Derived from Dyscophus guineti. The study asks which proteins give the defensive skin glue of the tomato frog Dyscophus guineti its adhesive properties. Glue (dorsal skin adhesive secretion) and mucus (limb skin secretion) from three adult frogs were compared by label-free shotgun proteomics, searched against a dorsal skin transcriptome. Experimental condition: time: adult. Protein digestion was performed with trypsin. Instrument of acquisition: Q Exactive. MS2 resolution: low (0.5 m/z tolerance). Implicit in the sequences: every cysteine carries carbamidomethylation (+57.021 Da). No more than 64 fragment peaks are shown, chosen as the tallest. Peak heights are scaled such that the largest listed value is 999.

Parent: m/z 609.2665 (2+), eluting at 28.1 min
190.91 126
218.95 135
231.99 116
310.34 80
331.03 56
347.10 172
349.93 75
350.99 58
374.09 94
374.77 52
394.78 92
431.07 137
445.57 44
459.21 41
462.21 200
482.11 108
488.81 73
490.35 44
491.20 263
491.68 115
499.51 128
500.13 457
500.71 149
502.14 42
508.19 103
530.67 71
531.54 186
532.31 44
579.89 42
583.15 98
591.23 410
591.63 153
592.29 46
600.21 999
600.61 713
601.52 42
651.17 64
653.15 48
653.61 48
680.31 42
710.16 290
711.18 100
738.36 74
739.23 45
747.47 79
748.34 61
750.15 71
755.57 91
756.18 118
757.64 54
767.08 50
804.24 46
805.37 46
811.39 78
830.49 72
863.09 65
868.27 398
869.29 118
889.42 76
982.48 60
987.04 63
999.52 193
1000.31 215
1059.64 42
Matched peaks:
  231.99 y2 +GR
  347.10 y3 +N(+0.98)
  462.21 y4 +D
  710.16 y6 +TF
  811.39 y7 +T
  868.27 y8 +G
  999.52 y9 +M
  500.13 y9(2+)
  218.95 b2 +AF
  349.93 b3 +M
  508.19 b5 +GT
  756.18 b7 +TF
  591.23 b6-H2O
  738.36 b7-H2O
  190.91 a2
  600.21 precursor-H2O(2+)
  711.18 y6 iso1
  739.23 b7-H2O iso1
  869.29 y8 iso1
Call: AFMGTTFDN(+0.98)GR
P(correct): 95%
Runners-up: none
Modified residues: deamidation on N9 | Molecular formula: C52H76N14O18S | Calculated mass: 1216.5183 Da | Explained intensity: 50% | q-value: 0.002 | Residues the ladder does not order: A1-F2, T6-F7, G10-R11